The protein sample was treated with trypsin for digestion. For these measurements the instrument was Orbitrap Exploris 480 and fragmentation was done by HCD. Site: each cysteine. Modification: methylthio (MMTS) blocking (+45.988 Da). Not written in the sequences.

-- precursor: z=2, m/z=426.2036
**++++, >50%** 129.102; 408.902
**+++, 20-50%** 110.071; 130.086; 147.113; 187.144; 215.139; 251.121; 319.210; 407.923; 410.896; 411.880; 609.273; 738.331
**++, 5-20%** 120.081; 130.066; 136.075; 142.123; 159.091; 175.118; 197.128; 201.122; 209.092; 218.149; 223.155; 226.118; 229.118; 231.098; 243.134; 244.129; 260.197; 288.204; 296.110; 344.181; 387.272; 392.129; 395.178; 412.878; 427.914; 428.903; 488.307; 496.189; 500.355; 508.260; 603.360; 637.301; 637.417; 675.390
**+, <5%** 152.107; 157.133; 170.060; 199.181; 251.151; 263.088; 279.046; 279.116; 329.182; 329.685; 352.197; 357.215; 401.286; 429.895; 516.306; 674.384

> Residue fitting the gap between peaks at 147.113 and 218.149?
The two peaks differ by 71.036; this matches alanine (A), residue mass 71.037.

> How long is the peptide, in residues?
7 residues in total.

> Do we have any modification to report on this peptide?
No modifications to list.

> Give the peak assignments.
y1-H2O	129.102
y1-NH3	130.086
y1	147.113
y2-NH3	201.122
a2	215.139
y2	218.149
b2	243.134
y3-H2O	329.182
ELC internal	392.129
y4	496.189
y5	609.273

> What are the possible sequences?
IELCEAK 95%